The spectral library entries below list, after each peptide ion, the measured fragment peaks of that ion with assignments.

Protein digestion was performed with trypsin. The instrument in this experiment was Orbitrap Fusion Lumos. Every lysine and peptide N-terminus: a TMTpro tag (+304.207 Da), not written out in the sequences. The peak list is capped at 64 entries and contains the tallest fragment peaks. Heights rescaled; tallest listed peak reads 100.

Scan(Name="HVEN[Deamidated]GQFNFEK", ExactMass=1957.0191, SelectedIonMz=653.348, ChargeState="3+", Mz=np.array([120.080, 186.087, 190.082, 207.642, 217.097, 221.640, 226.814, 226.830, 230.170, 231.112, 234.123, 262.118, 271.174, 301.113, 305.213, 321.697, 335.695, 370.206, 373.150, 388.287, 393.208, 414.278, 421.719, 430.232, 442.272, 451.319, 471.750, 476.743, 485.748, 513.345, 541.340, 545.285, 559.282, 562.350, 580.361, 593.792, 607.792, 608.290, 616.303, 642.386, 670.383, 689.839, 709.417, 726.431, 727.429, 737.413, 739.406, 785.411, 806.432, 814.437, 824.445, 841.472, 842.426, 852.441, 859.460, 942.499, 952.478, 970.488, 988.537, 999.507, 1089.563, 1117.562, 1118.563, 1232.604]), i=np.array([26, 4, 3, 6, 4, 12, 6, 5, 8, 5, 8, 9, 10, 15, 16, 6, 28, 6, 3, 9, 22, 20, 27, 33, 100, 84, 28, 16, 69, 8, 42, 10, 9, 17, 73, 7, 5, 6, 10, 5, 49, 3, 2, 2, 45, 6, 3, 15, 2, 6, 10, 28, 24, 7, 4, 6, 4, 15, 7, 2, 2, 2, 2, 2]), ann=["Imm-F", "internal-GQ", "", "", "", "b1(2+)", "", "", "", "", "internal-FN-28", "internal-FN", "b2(2+)", "internal-N[Deamidated]GQ", "whole tag", "", "b3(2+)", "", "", "", "b4(2+)", "a1", "b5(2+)", "", "b1", "y1", "", "b6-18(2+)", "b6(2+)", "a2", "b2", "", "b7(2+)", "y2-18", "y2", "", "b8-17(2+)", "b8-17(2+) isotope", "b8(2+)", "a3", "b3", "b9(2+)", "y3-18", "", "y3", "", "", "b4", "", "a5", "y4-17", "y4", "b5", "", "", "a6", "b6-18", "b6", "y5", "", "a7", "b7", "b7 isotope", ""])
Certainty: confident, 99%